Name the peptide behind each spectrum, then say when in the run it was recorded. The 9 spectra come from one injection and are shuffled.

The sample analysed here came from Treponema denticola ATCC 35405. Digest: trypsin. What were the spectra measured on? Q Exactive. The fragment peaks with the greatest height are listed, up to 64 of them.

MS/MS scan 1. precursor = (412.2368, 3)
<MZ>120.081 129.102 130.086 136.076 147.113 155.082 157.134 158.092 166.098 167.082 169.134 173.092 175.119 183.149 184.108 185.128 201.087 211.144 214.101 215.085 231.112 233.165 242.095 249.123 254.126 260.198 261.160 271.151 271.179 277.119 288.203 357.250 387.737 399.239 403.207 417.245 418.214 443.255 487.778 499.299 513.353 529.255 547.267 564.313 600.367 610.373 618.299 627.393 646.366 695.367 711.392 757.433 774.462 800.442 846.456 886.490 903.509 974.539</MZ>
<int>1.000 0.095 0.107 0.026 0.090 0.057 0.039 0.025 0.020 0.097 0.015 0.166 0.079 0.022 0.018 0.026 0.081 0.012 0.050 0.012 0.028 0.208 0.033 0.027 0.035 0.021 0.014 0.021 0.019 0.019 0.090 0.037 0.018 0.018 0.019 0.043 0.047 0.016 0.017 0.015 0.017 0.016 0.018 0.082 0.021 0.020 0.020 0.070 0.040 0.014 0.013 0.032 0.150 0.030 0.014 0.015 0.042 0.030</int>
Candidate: FIAEFNRPLK - 99%
Labelled peaks: y1 (147.113) | y2 (260.198) | y3 (357.250) | y4 (513.353) | y5 (627.393) | y6 (774.462) | y6^2 (387.737) | y7 (903.509) | y8 (974.539) | y8^2 (487.778) | b2 (261.160) | y1-H2O (129.102) | y1-NH3 (130.086) | y5-NH3 (610.373) | y6-NH3 (757.433) | y7-NH3 (886.490) | y7-H2O^2 (443.255) | a2 (233.165) | IA-CO internal (157.134) | AE-CO internal (173.092) | PL-CO internal (183.149) | IA internal (185.128) | AE internal (201.087) | PL internal (211.144) | EF-CO internal (249.123) | NR internal (271.151) | EF internal (277.119) | EFNR internal (547.267) | F immonium (120.081)
Recorded at 51.4 min

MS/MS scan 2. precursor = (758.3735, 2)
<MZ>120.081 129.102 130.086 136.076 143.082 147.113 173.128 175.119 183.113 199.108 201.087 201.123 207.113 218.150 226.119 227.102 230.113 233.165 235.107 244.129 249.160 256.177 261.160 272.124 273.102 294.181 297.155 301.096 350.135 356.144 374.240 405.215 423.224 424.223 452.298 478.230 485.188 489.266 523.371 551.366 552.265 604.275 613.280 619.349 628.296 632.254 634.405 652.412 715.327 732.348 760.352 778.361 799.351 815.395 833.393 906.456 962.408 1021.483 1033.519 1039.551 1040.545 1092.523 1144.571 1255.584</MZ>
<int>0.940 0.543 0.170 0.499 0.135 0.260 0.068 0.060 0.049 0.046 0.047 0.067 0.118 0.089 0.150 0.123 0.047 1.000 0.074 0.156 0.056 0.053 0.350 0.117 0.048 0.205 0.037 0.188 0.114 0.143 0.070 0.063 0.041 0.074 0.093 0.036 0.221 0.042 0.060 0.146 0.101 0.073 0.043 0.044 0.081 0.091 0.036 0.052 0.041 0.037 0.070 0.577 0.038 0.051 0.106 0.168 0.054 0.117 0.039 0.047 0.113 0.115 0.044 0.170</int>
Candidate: FIYADKPEEEFK - 99%
Labelled peaks: y1 (147.113) | y2 (294.181) | y3 (423.224) | y4 (552.265) | y6 (778.361) | y7 (906.456) | y8 (1021.483) | y9 (1092.523) | y10 (1255.584) | y10^2 (628.296) | b2 (261.160) | b3 (424.223) | y1-H2O (129.102) | y1-NH3 (130.086) | y3-H2O (405.215) | y6-H2O (760.352) | a2 (233.165) | PE-CO internal (199.108) | YA-CO internal (207.113) | PE internal (227.102) | YA internal (235.107) | DK internal (244.129) | YAD internal (350.135) | PEE internal (356.144) | YADK internal (478.230) | PEEE internal (485.188) | PEEEF internal (632.254) | F immonium (120.081) | Y immonium (136.076)
Recorded at 49.4 min

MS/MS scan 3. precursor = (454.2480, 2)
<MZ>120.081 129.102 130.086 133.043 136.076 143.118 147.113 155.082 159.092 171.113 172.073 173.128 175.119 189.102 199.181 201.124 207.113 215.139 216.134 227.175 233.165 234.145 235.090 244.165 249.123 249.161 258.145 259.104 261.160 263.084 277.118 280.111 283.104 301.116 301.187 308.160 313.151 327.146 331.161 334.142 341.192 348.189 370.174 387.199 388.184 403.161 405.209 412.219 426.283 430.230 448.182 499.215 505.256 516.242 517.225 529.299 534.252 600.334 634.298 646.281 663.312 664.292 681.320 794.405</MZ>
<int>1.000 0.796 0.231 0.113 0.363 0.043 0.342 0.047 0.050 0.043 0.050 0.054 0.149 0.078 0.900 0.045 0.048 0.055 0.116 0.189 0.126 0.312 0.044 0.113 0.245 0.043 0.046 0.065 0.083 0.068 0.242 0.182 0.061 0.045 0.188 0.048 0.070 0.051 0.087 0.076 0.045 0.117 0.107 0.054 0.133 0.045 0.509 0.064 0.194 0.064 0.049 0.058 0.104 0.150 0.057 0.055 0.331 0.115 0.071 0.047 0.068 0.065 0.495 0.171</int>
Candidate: ILFEGNSK - 99%
Labelled peaks: y1 (147.113) | y2 (234.145) | y3 (348.189) | y4 (405.209) | y5 (534.252) | y6 (681.320) | y7 (794.405) | b2 (227.175) | y1-H2O (129.102) | y1-NH3 (130.086) | y2-H2O (216.134) | y3-NH3 (331.161) | y4-H2O (387.199) | y4-NH3 (388.184) | y5-H2O (516.242) | y5-NH3 (517.225) | y6-H2O (663.312) | y6-NH3 (664.292) | a2 (199.181) | GN internal (172.073) | LF-CO internal (233.165) | FE-CO internal (249.123) | GNS internal (259.104) | LF internal (261.160) | FE internal (277.118) | EGN-H2O internal (283.104) | EGN internal (301.116) | FEG internal (334.142) | FEGN internal (448.182) | F immonium (120.081)
Recorded at 40.9 min

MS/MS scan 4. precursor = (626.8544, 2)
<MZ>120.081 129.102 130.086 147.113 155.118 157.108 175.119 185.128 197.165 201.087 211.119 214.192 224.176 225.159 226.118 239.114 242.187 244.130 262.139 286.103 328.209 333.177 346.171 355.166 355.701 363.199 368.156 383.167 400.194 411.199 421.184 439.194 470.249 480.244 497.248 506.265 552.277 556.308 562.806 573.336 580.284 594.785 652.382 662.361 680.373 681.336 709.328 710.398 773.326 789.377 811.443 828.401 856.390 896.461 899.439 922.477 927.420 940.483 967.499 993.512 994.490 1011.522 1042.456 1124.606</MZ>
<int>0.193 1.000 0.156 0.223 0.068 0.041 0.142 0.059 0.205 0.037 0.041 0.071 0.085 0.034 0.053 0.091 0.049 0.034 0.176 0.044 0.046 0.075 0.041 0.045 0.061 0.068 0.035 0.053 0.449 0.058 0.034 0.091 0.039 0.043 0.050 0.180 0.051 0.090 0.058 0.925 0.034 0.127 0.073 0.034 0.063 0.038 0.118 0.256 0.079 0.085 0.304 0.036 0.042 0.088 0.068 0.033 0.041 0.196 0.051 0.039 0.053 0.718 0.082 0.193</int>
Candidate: KIAETHPITSR - 99%
Labelled peaks: y1 (175.119) | y3 (363.199) | y5 (573.336) | y6 (710.398) | y6^2 (355.701) | y7 (811.443) | y8 (940.483) | y9 (1011.522) | y9^2 (506.265) | y10 (1124.606) | y10^2 (562.806) | b2 (242.187) | b6 (680.373) | y1-H2O (157.108) | y3-NH3 (346.171) | y5-NH3 (556.308) | y8-H2O (922.477) | y9-H2O (993.512) | y9-NH3 (994.490) | b2-H2O (224.176) | b2-NH3 (225.159) | b6-H2O (662.361) | a2 (214.192) | a6 (652.382) | IA internal (185.128) | AE internal (201.087) | TH-CO internal (211.119) | TH internal (239.114) | ETH internal (368.156) | AETH internal (439.194)
Recorded at 24.9 min

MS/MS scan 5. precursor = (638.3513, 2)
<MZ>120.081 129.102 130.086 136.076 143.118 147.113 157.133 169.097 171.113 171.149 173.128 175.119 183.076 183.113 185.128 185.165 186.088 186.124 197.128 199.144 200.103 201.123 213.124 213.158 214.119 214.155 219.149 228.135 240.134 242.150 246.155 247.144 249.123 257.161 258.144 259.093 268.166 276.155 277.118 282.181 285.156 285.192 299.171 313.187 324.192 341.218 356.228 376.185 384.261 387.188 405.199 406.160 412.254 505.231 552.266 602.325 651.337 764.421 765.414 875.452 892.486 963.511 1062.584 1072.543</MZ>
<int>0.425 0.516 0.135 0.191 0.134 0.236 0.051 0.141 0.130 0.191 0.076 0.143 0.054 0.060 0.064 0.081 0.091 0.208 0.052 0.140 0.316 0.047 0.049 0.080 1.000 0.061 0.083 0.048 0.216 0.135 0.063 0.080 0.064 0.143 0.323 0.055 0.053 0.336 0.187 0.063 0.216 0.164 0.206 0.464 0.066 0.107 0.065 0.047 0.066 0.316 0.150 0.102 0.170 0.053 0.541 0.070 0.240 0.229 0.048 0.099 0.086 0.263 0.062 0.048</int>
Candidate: GGVVAQLVFEEK - 99%
Labelled peaks: y1 (147.113) | y2 (276.155) | y3 (405.199) | y4 (552.266) | y5 (651.337) | y6 (764.421) | y7 (892.486) | y8 (963.511) | y9 (1062.584) | b3 (214.119) | b4 (313.187) | y1-H2O (129.102) | y1-NH3 (130.086) | y2-H2O (258.144) | y3-H2O (387.188) | y7-NH3 (875.452) | a3 (186.124) | a4 (285.192) | VA-CO internal (143.118) | VA internal (171.113) | VV-CO internal (171.149) | LV-CO internal (185.165) | VV internal (199.144) | AQ internal (200.103) | LV internal (213.158) | QL-CO internal (214.155) | VF-CO internal (219.149) | QL internal (242.150) | VF internal (247.144) | FE-CO internal (249.123) | EE internal (259.093) | FE internal (277.118) | VAQ internal (299.171) | QLV internal (341.218) | VFE internal (376.185) | FEE internal (406.160) | VAQL internal (412.254) | VFEE internal (505.231) | F immonium (120.081)
Recorded at 69.4 min

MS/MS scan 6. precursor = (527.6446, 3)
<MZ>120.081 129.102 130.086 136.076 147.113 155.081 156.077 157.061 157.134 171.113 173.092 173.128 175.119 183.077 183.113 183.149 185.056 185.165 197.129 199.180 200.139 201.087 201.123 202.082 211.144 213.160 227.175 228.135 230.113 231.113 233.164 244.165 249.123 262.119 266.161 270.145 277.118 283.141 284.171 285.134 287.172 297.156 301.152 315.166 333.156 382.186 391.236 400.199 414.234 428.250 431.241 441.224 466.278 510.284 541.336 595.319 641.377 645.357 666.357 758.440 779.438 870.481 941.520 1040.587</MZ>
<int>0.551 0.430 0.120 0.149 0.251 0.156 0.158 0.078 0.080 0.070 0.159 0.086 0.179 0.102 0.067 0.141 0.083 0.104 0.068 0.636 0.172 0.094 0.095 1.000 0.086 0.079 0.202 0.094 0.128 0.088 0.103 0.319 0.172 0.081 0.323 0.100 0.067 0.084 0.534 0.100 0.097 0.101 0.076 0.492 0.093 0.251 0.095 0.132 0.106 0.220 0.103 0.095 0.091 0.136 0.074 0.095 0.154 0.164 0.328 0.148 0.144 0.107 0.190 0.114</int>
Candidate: ILSNIVATQIPFHK - 99%
Labelled peaks: y1 (147.113) | y2 (284.171) | y3 (431.241) | y5 (641.377) | y7 (870.481) | y8 (941.520) | y9 (1040.587) | b2 (227.175) | b4 (428.250) | b5 (541.336) | y1-H2O (129.102) | y1-NH3 (130.086) | y2-H2O (266.161) | y4-H2O (510.284) | a2 (199.180) | ATQ-H2O internal (283.141) | LSN-H2O internal (297.156) | ATQ internal (301.152) | LSN internal (315.166) | PFH internal (382.186) | SNIV internal (414.234) | F immonium (120.081)
Recorded at 69.2 min

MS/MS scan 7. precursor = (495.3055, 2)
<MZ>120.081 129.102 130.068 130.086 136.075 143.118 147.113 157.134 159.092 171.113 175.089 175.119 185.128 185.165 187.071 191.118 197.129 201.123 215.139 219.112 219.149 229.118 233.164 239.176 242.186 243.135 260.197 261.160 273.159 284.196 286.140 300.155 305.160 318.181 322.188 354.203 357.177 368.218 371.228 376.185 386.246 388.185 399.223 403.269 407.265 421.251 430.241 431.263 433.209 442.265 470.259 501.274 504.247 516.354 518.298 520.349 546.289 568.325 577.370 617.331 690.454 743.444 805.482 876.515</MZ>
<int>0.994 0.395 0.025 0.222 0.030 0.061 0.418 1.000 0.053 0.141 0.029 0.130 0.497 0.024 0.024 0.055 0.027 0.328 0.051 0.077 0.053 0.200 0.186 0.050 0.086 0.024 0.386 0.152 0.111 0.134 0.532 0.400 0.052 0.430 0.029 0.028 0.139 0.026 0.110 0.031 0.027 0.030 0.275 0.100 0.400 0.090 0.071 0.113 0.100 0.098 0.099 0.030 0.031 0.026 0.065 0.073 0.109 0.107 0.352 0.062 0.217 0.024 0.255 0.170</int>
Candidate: LADIGLFLK - 99%
Labelled peaks: y1 (147.113) | y2 (260.197) | y3 (407.265) | y4 (520.349) | y5 (577.370) | y6 (690.454) | y7 (805.482) | y8 (876.515) | b2 (185.128) | b3 (300.155) | b5 (470.259) | y1-H2O (129.102) | y1-NH3 (130.086) | y2-H2O (242.186) | a2 (157.134) | a5 (442.265) | IG-CO internal (143.118) | IG internal (171.113) | AD internal (187.071) | DI-CO internal (201.123) | DI internal (229.118) | LF-CO internal (233.164) | LF internal (261.160) | IGL internal (284.196) | DIG internal (286.140) | GLF internal (318.181) | ADIG internal (357.177) | DIGL internal (399.223) | IGLF internal (431.263) | F immonium (120.081)
Recorded at 76.7 min

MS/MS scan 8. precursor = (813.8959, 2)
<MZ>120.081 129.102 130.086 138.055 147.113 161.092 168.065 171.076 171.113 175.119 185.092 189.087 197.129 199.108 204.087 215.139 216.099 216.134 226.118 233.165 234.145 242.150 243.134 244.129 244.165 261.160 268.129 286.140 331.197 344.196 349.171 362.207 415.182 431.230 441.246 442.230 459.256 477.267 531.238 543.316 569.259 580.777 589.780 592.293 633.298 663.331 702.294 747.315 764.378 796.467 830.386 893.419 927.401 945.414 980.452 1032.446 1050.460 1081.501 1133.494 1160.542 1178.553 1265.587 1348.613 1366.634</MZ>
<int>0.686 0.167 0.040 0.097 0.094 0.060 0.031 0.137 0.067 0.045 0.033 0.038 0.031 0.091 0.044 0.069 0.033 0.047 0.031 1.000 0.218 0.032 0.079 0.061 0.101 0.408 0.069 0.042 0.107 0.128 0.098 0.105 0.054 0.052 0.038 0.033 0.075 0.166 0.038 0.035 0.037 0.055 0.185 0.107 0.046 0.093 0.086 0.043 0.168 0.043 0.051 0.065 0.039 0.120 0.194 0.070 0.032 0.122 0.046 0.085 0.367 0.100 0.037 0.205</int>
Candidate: FITSPTSETADKDSK - 99%
Labelled peaks: y1 (147.113) | y2 (234.145) | y3 (349.171) | y4 (477.267) | y5 (592.293) | y6 (663.331) | y7 (764.378) | y8 (893.419) | y9 (980.452) | y10 (1081.501) | y11 (1178.553) | y11^2 (589.780) | y12 (1265.587) | y12^2 (633.298) | y13 (1366.634) | b2 (261.160) | b3 (362.207) | y1-H2O (129.102) | y1-NH3 (130.086) | y2-H2O (216.134) | y4-H2O (459.256) | y11-H2O (1160.542) | y11-H2O^2 (580.777) | y13-H2O (1348.613) | b3-H2O (344.196) | b4-H2O (431.230) | a2 (233.165) | TS-CO internal (161.092) | TS-H2O internal (171.076) | PT-CO internal (171.113) | SP internal (185.092) | TS internal (189.087) | IT-H2O internal (197.129) | PT internal (199.108) | IT internal (215.139) | DK internal (244.129) | TSP-H2O internal (268.129) | TSP internal (286.140) | PTSE internal (415.182) | F immonium (120.081)
Recorded at 31.3 min

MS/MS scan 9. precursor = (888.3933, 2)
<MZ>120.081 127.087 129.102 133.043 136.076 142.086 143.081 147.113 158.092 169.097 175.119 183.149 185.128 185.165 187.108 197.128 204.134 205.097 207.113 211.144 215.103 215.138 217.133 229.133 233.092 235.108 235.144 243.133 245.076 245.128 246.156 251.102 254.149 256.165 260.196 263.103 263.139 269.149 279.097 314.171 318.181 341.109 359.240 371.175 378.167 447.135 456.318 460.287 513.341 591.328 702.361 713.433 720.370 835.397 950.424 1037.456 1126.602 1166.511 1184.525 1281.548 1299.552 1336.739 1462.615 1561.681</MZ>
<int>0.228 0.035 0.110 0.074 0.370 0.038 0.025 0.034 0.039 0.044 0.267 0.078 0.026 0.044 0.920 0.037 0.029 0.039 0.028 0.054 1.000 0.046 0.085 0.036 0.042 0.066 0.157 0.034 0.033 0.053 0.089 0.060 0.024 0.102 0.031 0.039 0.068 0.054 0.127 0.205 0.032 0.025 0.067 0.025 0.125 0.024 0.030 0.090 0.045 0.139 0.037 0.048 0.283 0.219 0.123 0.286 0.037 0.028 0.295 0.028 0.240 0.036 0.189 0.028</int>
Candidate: DVVYDFSDDEMTLAR - 99%
Labelled peaks: y1 (175.119) | y2 (246.156) | y3 (359.240) | y4 (460.287) | y5 (591.328) | y6 (720.370) | y7 (835.397) | y8 (950.424) | y9 (1037.456) | y10 (1184.525) | y11 (1299.552) | y12 (1462.615) | y13 (1561.681) | b2 (215.103) | b3 (314.171) | y1-NH3 (158.092) | y2-NH3 (229.133) | y6-H2O (702.361) | y10-H2O (1166.511) | y11-H2O (1281.548) | a2 (187.108) | LA internal (185.128) | TL-H2O internal (197.128) | FS-CO internal (207.113) | TL internal (215.138) | FS internal (235.108) | VY-CO internal (235.144) | DE internal (245.076) | YD-CO internal (251.102) | DF internal (263.103) | VY internal (263.139) | YD internal (279.097) | VYD internal (378.167) | SDDE internal (447.135) | F immonium (120.081) | Y immonium (136.076)
Recorded at 76.2 min